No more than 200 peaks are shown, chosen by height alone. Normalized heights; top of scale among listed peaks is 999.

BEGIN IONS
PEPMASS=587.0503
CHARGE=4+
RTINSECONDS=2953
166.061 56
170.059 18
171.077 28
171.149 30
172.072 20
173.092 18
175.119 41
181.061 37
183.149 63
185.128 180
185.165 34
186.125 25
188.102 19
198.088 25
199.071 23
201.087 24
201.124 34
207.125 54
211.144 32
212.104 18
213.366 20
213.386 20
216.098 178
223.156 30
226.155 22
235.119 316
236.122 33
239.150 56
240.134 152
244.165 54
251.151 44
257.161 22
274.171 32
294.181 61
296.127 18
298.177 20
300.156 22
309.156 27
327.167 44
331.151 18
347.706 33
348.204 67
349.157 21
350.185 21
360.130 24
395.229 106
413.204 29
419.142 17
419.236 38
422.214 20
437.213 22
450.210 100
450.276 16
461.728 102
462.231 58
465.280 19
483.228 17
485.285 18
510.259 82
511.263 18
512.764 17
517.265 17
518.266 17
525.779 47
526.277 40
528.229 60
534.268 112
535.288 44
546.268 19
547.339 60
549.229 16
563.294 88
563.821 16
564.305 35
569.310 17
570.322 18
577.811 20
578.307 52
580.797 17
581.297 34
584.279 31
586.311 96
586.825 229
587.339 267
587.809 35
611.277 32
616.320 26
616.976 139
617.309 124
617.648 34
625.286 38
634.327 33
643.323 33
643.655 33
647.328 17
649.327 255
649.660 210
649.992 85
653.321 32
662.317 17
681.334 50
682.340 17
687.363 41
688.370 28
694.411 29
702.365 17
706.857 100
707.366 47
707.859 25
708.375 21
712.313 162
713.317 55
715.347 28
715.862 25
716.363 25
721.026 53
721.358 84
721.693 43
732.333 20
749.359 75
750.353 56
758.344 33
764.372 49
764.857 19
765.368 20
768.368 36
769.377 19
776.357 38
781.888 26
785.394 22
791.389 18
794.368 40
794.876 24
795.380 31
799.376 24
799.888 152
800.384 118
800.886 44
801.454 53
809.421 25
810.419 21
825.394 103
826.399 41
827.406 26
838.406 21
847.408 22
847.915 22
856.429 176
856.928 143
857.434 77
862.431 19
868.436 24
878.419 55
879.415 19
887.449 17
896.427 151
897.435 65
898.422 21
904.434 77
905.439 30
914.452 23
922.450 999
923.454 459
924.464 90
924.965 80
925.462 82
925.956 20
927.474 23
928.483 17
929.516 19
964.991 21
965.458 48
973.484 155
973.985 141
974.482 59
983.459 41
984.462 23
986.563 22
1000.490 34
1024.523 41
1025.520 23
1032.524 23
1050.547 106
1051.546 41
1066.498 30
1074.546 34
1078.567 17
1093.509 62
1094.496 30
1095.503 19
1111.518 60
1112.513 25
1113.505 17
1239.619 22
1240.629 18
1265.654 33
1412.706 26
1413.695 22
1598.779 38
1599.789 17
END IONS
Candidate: AITNPHIADFSQKPLSDDTFK, 99%
Elemental formula: C105H161N27O34
Theoretical neutral mass: 2344.1699 Da
Precursor mass error: +0.9 ppm
Intensity explained: 62%
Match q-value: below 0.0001
Observed mass: 2344.172 Da
What each peak is: 294.18: y2 +FK, 395.23: y3 +T, 510.26: y4 +D, 625.29: y5 +D, 712.31: y6 +S, 825.39: y7 +L, 413.20: y7++, 922.45: y8 +P, 461.73: y8++, 1050.55: y9 +K, 525.78: y9++, 1265.65: y11 +SQ, 1412.71: y12 +F, 706.86: y12++, 764.37: y13++ +D, 1598.78: y14 +A, 799.89: y14++, 856.43: y15++ +I, 616.98: y16+++ +H, 973.48: y17++ +P, 649.33: y17+++, 721.03: y19+++ +TN, 185.13: b2 +AI, 634.33: b6, 904.43: y8-H2O, 1032.52: y9-H2O, 517.27: y9-NH3++, 580.80: y10-H2O++, 581.30: y10-NH3++, 616.32: b6-H2O, 309.16: b6-NH3++, 183.15: int(PL-CO), 188.10: int(TN-CO), 198.09: int(TN-H2O), 201.12: int(LS), 207.13: int(PH-CO), 211.14: int(PL), 212.10: int(NP), 216.10: int(TN), 223.16: int(HI-CO), 226.16: int(KP), 235.12: int(PH), 251.15: int(HI), 257.16: int(QK), 298.18: int(PLS), 300.16: int(IAD), 348.20: int(PHI), 419.14: int(SDDT), 437.21: int(HIAD), 450.21: int(TNPH), 528.23: int(PLSDD), 534.27: int(PHIAD), 681.33: int(PHIADF), 236.12: int(PH) iso1, 462.23: y8++ iso1, 511.26: y4 iso1, 526.28: y9++ iso1, 617.31: y16+++ iso1, 617.65: y16+++ iso2, 649.66: y17+++ iso1, 649.99: y17+++ iso2, 682.34: int(PHIADF) iso1, 707.37: y12++ iso1, 713.32: y6 iso1, 721.36: y19+++ iso1, 721.69: y19+++ iso2, 800.38: y14++ iso1, 800.89: y14++ iso2, 826.40: y7 iso1, 827.41: y7 iso2, 856.93: y15++ iso1, 857.43: y15++ iso2, 905.44: y8-H2O iso1, 923.45: y8 iso1, 924.46: y8 iso2, 925.46: y8 iso3, 973.99: y17++ iso1, 974.48: y17++ iso2, 1051.55: y9 iso1, 1599.79: y14 iso1

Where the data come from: Origin (species): Maribacter sp. MAR_2009_72. Experimental condition: strain: MAR_2009_72 (DSM 29384); material: cells; medium: HaHa_100V with 0.3 g/L casamino acids; treatment: galactose; dose: 2 g/L; time: harvest at OD600 0.25. For digestion, trypsin was used. Fragment spectra were generated by HCD and measured on Q Exactive HF.